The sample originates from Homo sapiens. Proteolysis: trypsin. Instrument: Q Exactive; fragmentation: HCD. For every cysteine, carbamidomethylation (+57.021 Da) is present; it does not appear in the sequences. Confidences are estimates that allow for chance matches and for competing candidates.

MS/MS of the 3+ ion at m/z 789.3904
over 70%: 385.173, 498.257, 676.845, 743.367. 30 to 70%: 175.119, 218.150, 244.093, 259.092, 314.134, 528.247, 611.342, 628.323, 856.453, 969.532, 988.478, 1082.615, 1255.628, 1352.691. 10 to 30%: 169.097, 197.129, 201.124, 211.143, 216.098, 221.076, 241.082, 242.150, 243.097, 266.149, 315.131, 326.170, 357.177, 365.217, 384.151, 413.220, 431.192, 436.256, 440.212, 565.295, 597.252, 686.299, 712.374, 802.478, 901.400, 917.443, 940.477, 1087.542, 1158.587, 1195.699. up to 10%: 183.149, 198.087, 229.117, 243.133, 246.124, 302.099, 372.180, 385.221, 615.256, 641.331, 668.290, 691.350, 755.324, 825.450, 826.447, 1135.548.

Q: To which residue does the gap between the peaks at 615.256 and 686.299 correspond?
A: The residue matching the gap of 71.043 is alanine (A), residue mass 71.037.

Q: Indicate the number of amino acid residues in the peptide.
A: A total of 21 residues.

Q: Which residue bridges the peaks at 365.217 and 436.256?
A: The two peaks differ by 71.039; this matches alanine (A), residue mass 71.037.

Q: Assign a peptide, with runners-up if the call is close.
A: EEIQDASQLPPAFDLFEAFAK - 99%

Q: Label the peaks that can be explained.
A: y12 2+ = 676.845; y12 = 1352.691; y11 = 1255.628; y11 2+ = 628.323; b2 = 259.092; internal-PPAFD = 528.247; y2 = 218.150; b5-H2O = 597.252; y4 = 436.256; y2-NH3 = 201.124; y8 = 940.477; internal-PPA = 266.149; y9 = 1087.542; y10 = 1158.587; internal-IQD = 357.177; internal-PAFD = 431.192; y3 = 365.217; b6 = 686.299; b8 = 901.400; internal-PPAF = 413.220; y5 = 565.295; internal-QDA = 315.131; y6 = 712.374; b2-H2O = 241.082; b6-H2O = 668.290; b3 = 372.180; internal-PPAFDL = 641.331; b7-H2O = 755.324; internal-PAFDLF = 691.350; y7 13C = 826.447; b5 = 615.256; y7 = 825.450

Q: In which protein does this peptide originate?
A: Histone-lysine N-methyltransferase SMYD3 (SMYD3, Q9H7B4), residues 157 to 177.